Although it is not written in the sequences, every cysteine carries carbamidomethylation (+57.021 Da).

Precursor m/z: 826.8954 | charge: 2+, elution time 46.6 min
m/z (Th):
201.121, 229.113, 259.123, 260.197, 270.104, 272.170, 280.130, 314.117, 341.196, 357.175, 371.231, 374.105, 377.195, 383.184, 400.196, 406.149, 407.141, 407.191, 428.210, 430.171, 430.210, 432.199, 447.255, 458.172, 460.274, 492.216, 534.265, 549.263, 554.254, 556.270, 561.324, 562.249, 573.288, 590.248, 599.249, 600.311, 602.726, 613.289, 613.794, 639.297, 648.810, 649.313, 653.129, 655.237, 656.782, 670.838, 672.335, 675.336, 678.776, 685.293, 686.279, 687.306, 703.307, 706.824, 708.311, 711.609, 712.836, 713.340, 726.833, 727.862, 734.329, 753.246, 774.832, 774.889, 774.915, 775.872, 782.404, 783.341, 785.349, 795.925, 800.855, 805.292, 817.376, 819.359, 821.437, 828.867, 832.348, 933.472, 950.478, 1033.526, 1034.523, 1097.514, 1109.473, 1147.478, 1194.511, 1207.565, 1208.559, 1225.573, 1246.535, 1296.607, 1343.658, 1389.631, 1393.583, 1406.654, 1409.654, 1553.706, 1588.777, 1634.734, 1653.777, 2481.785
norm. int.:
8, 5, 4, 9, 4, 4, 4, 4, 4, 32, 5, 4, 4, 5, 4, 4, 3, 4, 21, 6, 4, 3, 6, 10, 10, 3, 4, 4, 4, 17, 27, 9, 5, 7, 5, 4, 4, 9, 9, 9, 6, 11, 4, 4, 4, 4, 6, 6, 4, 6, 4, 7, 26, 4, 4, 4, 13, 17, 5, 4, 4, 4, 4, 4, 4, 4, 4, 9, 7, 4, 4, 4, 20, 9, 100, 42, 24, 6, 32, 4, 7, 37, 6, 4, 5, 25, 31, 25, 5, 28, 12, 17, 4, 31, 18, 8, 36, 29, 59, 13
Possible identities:
#1 DLQAQM(ox)EPYTAEIK, 99%
Modified residues: oxidation on M6
Molecular formula: C71H113N17O26S
Cleavages seen: 9 of 13
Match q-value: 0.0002
Fragment annotation: 201.12 = a2; 260.20 = y2; 357.18 = b3; 371.23 = y3-H2O; 428.21 = b4; 460.27 = y4; 549.26 = y9^2; 556.27 = b5; 561.32 = y5; 562.25 = int. PYTAE; 613.29 = y10^2; 613.79 = y10^2+i; 648.81 = y11^2; 675.34 = int. PYTAEI; 685.29 = b6-H2O; 686.28 = b6-NH3; 703.31 = b6; 712.84 = y12^2; 713.34 = y12^2+i; 821.44 = y7; 832.35 = b7; 950.48 = y8; 1097.51 = y9; 1207.57 = y10-H2O; 1208.56 = y10-H2O+i; 1225.57 = y10; 1246.54 = b11-H2O; 1296.61 = y11; 1393.58 = b12; 1406.65 = y12-H2O

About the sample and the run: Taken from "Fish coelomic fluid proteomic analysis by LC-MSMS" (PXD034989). Cleaved with trypsin. Source instrument: timsTOF Pro.